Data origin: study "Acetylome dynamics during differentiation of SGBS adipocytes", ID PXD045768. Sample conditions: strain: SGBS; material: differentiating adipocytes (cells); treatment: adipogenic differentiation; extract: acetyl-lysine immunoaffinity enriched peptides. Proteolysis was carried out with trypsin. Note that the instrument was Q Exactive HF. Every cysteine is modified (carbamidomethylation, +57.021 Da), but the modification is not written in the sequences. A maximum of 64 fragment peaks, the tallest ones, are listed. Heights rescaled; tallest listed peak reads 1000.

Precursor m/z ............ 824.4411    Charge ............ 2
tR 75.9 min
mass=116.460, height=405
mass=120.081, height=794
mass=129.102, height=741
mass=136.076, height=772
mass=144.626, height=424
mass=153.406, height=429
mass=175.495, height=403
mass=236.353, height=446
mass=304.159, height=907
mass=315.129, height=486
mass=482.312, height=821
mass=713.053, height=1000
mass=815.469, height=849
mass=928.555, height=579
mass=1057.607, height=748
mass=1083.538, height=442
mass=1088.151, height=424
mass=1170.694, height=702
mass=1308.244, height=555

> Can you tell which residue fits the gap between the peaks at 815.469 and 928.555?
Gap 113.086: leucine or isoleucine (L/I), residue mass 113.084.

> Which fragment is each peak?
* 482.312 = y4
* 815.469 = y6
* 928.555 = y7
* 1057.607 = y8
* 1170.694 = y9
* 315.129 = b3
* 136.076 = immonium Y

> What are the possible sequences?
GEQYLELYK(+42.01)PLPR
Reliability: 99%

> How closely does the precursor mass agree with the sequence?
The theoretical m/z is 824.4407, which gives an error of +0.5 ppm.